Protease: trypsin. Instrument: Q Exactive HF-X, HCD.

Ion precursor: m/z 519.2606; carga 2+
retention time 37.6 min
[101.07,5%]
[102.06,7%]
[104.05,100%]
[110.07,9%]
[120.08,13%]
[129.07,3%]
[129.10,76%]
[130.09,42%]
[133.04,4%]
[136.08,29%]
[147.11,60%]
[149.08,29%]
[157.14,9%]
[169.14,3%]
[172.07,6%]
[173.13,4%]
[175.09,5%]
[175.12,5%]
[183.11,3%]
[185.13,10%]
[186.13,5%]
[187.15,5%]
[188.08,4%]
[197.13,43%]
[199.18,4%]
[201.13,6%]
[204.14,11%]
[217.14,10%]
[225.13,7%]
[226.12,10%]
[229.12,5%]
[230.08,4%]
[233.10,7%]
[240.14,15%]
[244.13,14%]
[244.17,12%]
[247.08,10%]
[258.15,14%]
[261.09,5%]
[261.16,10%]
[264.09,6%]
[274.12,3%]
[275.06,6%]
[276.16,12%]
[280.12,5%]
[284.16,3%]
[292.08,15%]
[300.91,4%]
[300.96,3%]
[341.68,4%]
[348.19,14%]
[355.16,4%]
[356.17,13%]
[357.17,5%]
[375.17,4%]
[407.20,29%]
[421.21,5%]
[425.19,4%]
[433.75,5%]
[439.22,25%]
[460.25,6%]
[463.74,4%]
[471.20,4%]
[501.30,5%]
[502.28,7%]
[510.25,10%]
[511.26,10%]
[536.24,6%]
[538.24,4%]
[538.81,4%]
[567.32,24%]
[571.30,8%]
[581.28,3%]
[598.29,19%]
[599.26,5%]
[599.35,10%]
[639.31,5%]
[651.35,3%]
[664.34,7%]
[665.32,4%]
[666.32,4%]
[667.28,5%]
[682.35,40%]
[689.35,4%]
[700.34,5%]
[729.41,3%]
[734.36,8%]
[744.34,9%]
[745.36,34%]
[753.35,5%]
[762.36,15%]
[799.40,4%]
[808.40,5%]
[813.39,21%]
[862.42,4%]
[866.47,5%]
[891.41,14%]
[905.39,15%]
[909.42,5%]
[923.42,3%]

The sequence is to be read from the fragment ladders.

Since the precursor at m/z 519.2606 has charge 2+, its neutral mass is 1036.507 Da.

y ions, from the C-terminus, starting at water plus a proton (19.018):
y1 147.11: +128.09 = K
y2 276.16: +129.05 = E
y3 439.22: +163.06 = Y
y4 567.32: +128.10 = K
y5 682.35: +115.03 = D
y6 813.39: +131.04 = M
Last y ion to MH+: 224.12 = a gap that this step does not resolve

The b series is read from the N-terminus and starts from a proton (1.007):
b 225.13: +224.12 = a gap that this step does not resolve
b 356.17: +131.04 = M
b 471.20: +115.03 = D
b 762.36: +291.16 = possibly K + Y
b 891.41: +129.05 = E
Remaining mass between the last b ion and MH+ - H2O: 128.09 = K

Reading, N- to C-terminus: [224.12 Da]MDKYEK (unresolved stretches are given as masses).

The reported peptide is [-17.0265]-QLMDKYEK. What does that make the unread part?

[-17.0265]-QL weighs 224.116, for the gap of 224.12.
Total: 1036.490 Da calculated, 1036.507 Da from the precursor.

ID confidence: very strong, 99%
Assigned peaks: imm Q = 101.07, imm E = 102.06, imm M = 104.05, y1-H2O = 129.10, y1-NH3 = 130.09, imm Y = 136.08, y1 = 147.11, a2 = 197.13, b2 = 225.13, int. DK = 244.13, int. MD = 247.08, y2-H2O = 258.15, y2 = 276.16, y4^2+ = 284.16, y5^2+ = 341.68, b3 = 356.17, int. MDK = 375.17, y6^2+ = 407.20, y3-H2O = 421.21, y3 = 439.22, y7^2+ = 463.74, b4 = 471.20, precursor-H2O^2+ = 510.25, int. DKYE = 536.24, int. MDKY = 538.24, y4 = 567.32, b5-H2O = 581.28, y5-H2O = 664.34, y5-NH3 = 665.32, y5 = 682.35, a6 = 734.36, b6-H2O = 744.34, b6 = 762.36, y6 = 813.39, b7 = 891.41